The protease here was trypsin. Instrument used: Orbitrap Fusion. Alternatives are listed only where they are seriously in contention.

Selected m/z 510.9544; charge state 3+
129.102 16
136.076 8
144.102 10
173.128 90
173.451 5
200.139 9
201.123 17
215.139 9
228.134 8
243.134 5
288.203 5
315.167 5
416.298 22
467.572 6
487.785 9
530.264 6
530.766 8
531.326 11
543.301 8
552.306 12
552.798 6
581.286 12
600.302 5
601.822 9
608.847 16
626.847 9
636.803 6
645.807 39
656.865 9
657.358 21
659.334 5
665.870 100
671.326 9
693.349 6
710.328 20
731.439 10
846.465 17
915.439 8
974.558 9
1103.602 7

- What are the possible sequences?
  1. SINLEKDSLDLRK, 99%

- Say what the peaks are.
  416.298 [y3]; 531.326 [y4]; 731.439 [y6]; 846.465 [y7]; 974.558 [y8]; 487.785 [y8(2+)]; 1103.602 [y9]; 552.306 [y9(2+)]; 608.847 [y10(2+)]; 665.870 [y11(2+)]; 201.123 [b2]; 315.167 [b3]; 129.102 [y1-H2O]; 200.139 [y3-NH3(2+)]; 543.301 [y9-H2O(2+)]; 656.865 [y11-H2O(2+)]; 657.358 [y11-NH3(2+)]; 173.128 [a2]; 215.139 [LE-CO internal]; 228.134 [IN internal]; 243.134 [LE internal]